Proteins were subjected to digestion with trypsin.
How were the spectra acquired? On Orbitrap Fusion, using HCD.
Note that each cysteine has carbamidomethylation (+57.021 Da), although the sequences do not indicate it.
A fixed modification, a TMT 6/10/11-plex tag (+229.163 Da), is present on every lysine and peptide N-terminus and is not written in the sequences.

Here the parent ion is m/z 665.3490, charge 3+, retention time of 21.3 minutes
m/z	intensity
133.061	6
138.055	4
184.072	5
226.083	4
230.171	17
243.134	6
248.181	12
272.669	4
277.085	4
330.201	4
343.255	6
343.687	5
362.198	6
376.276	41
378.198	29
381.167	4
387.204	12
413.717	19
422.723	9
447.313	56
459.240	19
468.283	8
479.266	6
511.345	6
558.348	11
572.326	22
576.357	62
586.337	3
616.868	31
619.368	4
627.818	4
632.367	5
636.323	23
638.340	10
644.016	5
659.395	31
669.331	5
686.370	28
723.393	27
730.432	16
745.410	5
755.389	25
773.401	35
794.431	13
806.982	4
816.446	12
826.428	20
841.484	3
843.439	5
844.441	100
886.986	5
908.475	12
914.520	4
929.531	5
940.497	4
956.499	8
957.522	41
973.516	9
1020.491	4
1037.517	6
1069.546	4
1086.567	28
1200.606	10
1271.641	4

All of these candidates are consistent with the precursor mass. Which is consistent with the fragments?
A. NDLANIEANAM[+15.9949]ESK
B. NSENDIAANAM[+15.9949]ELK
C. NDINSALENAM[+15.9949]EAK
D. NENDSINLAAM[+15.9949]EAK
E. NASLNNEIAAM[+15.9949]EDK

Selected: C, NDINSALENAM[+15.9949]EAK. The counts of b and y ions that match are 3 for A, 1 for B, 17 for C, 8 for D and 2 for E.

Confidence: 0.99
Assigned peaks: intact tag at 230.171 | LE internal at 243.134 | M[+15.9949]E internal at 277.085 | y4-CH4SO^2 at 330.201 | y4^2 at 362.198 | y1 at 376.276 | y2 at 447.313 | b2 at 459.240 | y3-H2O at 558.348 | b3 at 572.326 | y3 at 576.357 | precursor-CH4SO^3 at 644.016 | y4-CH4SO at 659.395 | b4 at 686.370 | y4 at 723.393 | y5-CH4SO at 730.432 | a5 at 745.410 | b5-H2O at 755.389 | b5 at 773.401 | y5 at 794.431 | a6 at 816.446 | b6-H2O at 826.428 | b6 at 844.441 | y6 at 908.475 | a7 at 929.531 | b7-NH3 at 940.497 | b7 at 957.522 | y7-CH4SO at 973.516 | y7-NH3 at 1020.491 | y7 at 1037.517 | b8-NH3 at 1069.546 | b8 at 1086.567 | b9 at 1200.606 | b10 at 1271.641